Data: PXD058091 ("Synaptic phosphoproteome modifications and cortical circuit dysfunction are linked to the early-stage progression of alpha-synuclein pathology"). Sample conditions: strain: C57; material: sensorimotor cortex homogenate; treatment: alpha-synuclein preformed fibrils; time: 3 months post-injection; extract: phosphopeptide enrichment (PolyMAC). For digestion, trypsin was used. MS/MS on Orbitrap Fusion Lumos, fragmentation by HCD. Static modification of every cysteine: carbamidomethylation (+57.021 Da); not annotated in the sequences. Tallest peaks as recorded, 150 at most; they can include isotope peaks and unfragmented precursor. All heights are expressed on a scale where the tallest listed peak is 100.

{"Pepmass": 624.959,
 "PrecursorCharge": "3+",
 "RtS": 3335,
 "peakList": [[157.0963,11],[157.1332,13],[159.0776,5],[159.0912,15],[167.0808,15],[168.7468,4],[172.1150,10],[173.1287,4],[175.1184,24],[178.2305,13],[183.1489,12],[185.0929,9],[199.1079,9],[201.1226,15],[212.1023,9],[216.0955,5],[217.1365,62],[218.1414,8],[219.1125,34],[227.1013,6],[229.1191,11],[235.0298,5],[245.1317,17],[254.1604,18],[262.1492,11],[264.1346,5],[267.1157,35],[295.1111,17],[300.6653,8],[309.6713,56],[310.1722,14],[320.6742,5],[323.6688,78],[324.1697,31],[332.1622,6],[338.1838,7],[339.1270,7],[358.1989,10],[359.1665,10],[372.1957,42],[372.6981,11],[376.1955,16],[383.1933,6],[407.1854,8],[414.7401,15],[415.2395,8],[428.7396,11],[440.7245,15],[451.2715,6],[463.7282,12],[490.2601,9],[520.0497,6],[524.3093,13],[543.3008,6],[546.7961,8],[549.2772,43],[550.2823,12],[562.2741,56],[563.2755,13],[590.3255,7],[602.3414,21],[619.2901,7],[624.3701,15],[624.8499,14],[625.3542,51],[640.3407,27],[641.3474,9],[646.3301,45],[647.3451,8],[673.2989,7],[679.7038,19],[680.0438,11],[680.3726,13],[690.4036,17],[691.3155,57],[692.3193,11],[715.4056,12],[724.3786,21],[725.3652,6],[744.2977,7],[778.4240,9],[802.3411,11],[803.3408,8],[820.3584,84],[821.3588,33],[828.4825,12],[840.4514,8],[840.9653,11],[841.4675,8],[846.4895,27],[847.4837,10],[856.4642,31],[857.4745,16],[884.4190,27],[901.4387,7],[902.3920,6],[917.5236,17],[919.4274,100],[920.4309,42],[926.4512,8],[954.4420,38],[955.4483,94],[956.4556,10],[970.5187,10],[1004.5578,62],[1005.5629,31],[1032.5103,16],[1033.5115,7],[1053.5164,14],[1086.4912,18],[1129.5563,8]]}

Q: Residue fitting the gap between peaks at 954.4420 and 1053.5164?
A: Between the peaks lies a gap of 99.0744, matching valine (V), for which the residue mass is 99.0684.

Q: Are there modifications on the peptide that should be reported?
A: Yes. Mods: phosphorylation on S5.

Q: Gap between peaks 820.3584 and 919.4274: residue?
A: The step is 99.0690; valine (V) has residue mass 99.0684 and matches it.

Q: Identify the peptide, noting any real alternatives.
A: RPPES[Phospho]PPIVEEWNSR, probability 0.99

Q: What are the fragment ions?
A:
175.1184 → y1
262.1492 → y2
376.1955 → y3
562.2741 → y4
691.3155 → y5
820.3584 → y6
919.4274 → y7
1032.5103 → y8
1129.5563 → y9
254.1604 → b2
744.2977 → b6
954.4420 → b8
1053.5164 → b9
359.1665 → y3-NH3
673.2989 → y5-H2O
802.3411 → y6-H2O
902.3920 → y7-NH3
549.2772 → b5-H3PO4
646.3301 → b6-H3PO4
323.6688 → b6-H3PO4^2+
372.1957 → b7-H3PO4^2+
856.4642 → b8-H3PO4
428.7396 → b8-H3PO4^2+
926.4512 → a8
619.2901 → p-NH3^3+
199.1079 → PE-CO internal
201.1226 → VE-CO internal
227.1013 → PE internal
229.1191 → VE internal
159.0912 → imm(W)
324.1697 → b6-H3PO4^2+ M+1
372.6981 → b7-H3PO4^2+ M+1
550.2823 → b5-H3PO4 M+1
563.2755 → y4 M+1
692.3193 → y5 M+1
803.3408 → y6-H2O M+1
821.3588 → y6 M+1
857.4745 → b8-H3PO4 M+1
920.4309 → y7 M+1
1033.5115 → y8 M+1

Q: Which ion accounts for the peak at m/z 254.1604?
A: m/z 254.1604 is labelled b2, which refers to the first 2 residues (RP), charge 1+.

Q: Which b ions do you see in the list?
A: b2, b6, b8 and b9.

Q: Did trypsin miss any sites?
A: No missed cleavages.